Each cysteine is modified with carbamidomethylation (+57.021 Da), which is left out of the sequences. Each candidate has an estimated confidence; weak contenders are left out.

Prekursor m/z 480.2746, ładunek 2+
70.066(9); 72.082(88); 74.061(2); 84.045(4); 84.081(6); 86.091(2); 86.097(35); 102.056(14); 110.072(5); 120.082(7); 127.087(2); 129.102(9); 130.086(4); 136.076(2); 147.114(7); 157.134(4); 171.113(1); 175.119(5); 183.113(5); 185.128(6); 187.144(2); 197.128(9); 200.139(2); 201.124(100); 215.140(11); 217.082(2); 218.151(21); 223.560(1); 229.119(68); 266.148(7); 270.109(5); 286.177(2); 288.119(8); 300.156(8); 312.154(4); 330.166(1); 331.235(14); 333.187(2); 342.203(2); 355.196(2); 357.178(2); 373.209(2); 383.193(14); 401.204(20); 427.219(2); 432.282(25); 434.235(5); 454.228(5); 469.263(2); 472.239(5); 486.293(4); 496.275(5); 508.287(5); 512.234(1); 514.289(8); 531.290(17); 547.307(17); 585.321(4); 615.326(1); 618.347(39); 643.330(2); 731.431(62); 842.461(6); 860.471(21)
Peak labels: 72.082 imm V, 74.061 imm T, 84.045 imm E-H2O, 84.081 imm K-NH3, 86.097 imm L/I, 102.056 imm E, 129.102 y1-H2O, 130.086 y1-NH3, 147.114 y1, 157.134 internal-LA-CO, 185.128 internal-LA, 187.144 internal-TL-CO, 197.128 internal-TL-H2O, 200.139 y2-H2O, 201.124 a2, 215.140 internal-TL, 217.082 internal-DT, 218.151 y2, 229.119 b2, 270.109 internal-ADT-H2O, 286.177 internal-TLA, 288.119 internal-ADT, 300.156 internal-LAD, 312.154 internal-DTL-H2O, 330.166 internal-DTL, 331.235 y3, 342.203 b3, 401.204 internal-LADT, 432.282 y4, 547.307 y5, 618.347 y6, 731.431 y7, 842.461 y8-H2O, 860.471 y8
Peptide call: VELADTLAK, probability 99%
PTMs: none
Molecular formula: C42H74N10O15
Precursor error: +1.2 ppm
Matched intensity: 83%
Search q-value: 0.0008
Organism: Verticillium dahliae
Observed mass: 958.535 Da
Order not shown by the fragments: none

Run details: This sample is of Verticillium dahliae JR2 origin. Experimental condition: strain: JR2; material: mycelium; medium: potato dextrose medium; time: 72 h growth; extract: GFP-Trap affinity pull-down. Proteins were cut into peptides with trypsin. Measured on Q Exactive HF. These are deconvoluted peaks, so an ion of higher charge, the precursor included, can appear at its 1+ m/z.